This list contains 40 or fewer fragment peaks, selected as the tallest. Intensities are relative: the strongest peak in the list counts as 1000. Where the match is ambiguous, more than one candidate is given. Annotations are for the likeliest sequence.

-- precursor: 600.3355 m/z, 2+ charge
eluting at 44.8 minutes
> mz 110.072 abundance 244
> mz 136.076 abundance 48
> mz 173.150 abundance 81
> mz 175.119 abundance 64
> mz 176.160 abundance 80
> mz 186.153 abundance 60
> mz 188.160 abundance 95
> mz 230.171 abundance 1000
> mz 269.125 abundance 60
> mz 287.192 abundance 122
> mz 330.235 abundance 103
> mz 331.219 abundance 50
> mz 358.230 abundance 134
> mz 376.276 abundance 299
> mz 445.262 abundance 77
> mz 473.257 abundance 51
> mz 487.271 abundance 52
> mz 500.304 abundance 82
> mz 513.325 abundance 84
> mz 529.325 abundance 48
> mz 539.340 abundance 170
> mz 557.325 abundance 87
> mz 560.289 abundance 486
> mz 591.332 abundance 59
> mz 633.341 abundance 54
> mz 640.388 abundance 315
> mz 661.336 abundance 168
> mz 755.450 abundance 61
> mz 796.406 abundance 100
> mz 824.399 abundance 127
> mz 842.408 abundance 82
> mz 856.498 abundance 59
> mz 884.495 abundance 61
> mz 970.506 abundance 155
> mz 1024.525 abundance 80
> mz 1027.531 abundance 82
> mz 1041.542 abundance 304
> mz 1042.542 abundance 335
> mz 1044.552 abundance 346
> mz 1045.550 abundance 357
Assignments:
mz,ion
136.076,Y immonium
230.171,intact tag
287.192,b1
330.235,a2
358.230,b2
376.276,y1
445.262,b3
539.340,y2
560.289,b4
591.332,precursor-H2O²⁺
633.341,a5
640.388,y3
661.336,b5
796.406,a6
824.399,b6
Call: [TMT6plex]-GASDTYK[TMT6plex] (very strong, 99%)
Modified residues: a TMT 6/10/11-plex tag on the N-terminus and a TMT 6/10/11-plex tag on K7
Elemental formula: C47[13C]8H88N10[15N]2O17
Monoisotopic mass: 1198.6599 Da
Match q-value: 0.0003
Protein match: Myosin-3 (MYO3, P36006)
Location: 236-242
Order not fixed by the main ion series: none

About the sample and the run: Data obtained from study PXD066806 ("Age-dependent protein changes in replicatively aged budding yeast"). organism=Saccharomyces cerevisiae. Protease used: trypsin. The experiment used Q Exactive as its mass spectrometer.